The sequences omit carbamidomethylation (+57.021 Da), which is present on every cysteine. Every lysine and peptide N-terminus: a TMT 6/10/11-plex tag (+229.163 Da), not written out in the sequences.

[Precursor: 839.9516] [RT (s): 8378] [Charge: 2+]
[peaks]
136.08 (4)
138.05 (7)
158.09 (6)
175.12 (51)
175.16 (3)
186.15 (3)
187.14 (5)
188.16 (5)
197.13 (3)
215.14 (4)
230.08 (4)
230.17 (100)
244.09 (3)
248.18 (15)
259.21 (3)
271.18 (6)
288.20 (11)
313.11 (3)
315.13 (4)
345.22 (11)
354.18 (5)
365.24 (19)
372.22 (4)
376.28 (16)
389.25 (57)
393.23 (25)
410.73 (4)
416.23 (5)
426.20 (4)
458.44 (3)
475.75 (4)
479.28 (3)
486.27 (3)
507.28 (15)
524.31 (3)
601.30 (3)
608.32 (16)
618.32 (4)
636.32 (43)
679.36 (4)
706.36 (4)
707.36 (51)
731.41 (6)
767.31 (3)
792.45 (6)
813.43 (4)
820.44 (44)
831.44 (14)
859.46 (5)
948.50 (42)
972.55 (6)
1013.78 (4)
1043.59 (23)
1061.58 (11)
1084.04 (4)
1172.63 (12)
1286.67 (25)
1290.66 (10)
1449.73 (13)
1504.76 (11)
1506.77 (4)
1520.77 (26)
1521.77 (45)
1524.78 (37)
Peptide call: YNEALQINDTIR, probability 0.99
Modifications: only the fixed ones
Molecular formula: C70[13C]4H120N19[15N]O24
Precursor mass error: -0.1 ppm
Matched intensity: 73%
Cleavages seen: 10 of 11
Measured neutral mass: 1677.889 Da
What each peak is:
230.17  tag ion
389.25  y3+
707.36  b4+
175.12  y1+
820.44  b5+
636.32  b3+
948.50  b6+
393.23  b1+
1286.67  y11+
1043.59  y9+
365.24  a1+
608.32  a3+
507.28  b2+
831.44  precursor-NH3++
1172.63  y10+
1061.58  b7+
288.20  y2+
1290.66  b9+
271.18  y2-NH3+
792.45  a5+
158.09  y1-NH3+
731.41  y6+
972.55  y8+
187.14  int(TI-CO)
859.46  y7+
230.08  int(ND)
679.36  a4+
136.08  imm Y
215.14  int(TI)
618.32  y5+
372.22  y3-NH3+
315.13  int(NEA)
601.30  y5-NH3+
197.13  int(TI-H2O)
244.09  int(NE)
479.28  a2+
486.27  y4-H2O+

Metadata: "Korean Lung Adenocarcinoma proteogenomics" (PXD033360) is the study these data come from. The biological material was derived from Homo sapiens. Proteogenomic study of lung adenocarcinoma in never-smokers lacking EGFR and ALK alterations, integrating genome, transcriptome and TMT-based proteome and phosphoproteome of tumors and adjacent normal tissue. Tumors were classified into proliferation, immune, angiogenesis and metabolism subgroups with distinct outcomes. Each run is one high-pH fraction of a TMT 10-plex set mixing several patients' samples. Recorded for this sample: material: lung tissue; clinical group: never-smoker lung adenocarcinoma without EGFR or ALK alteration; extract: tryptic peptides, high-pH reversed-phase fraction, global proteome; fraction: 7. Digestion enzyme: trypsin. How were the spectra acquired? On Q Exactive, using HCD.